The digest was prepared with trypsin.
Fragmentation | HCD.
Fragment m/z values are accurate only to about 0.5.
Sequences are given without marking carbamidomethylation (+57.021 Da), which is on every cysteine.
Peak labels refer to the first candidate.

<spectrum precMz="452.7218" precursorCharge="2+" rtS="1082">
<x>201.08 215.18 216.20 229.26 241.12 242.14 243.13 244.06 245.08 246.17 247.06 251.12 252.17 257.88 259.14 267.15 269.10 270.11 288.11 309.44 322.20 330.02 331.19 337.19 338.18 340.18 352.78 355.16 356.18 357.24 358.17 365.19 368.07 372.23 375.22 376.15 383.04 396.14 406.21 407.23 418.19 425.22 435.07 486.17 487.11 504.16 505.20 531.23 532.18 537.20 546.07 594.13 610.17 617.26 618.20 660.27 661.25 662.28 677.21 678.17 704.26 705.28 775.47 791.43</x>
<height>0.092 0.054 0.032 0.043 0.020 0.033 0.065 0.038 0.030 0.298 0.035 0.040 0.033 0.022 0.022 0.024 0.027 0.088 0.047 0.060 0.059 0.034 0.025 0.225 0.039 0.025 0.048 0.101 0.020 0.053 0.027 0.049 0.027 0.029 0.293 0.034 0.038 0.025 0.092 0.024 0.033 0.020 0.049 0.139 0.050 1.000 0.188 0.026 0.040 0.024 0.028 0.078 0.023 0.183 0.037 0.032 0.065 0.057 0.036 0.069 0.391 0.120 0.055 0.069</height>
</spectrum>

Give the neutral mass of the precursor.
From (m/z − 1.00728) × 2 we get 903.429 Da.

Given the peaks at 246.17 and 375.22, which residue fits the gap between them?
The gap amounts to 129.05; the matching residue is glutamate (E) at residue mass 129.04.

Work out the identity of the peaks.
| m/z | ion |
|---|---|
| 246.17 | y2 |
| 375.22 | y3 |
| 504.16 | y4 |
| 617.26 | y5 |
| 704.26 | y6 |
| 775.47 | y7 |
| 201.08 | b2 |
| 288.11 | b3 |
| 486.17 | y4-H2O |
| 270.11 | b3-H2O |
| 376.15 | y3 13C |
| 505.20 | y4 13C |
| 618.20 | y5 13C |
| 705.28 | y6 13C |

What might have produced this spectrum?
EASIEEAR, 0.99

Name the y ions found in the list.
y2, y3, y4, y5, y6 and y7.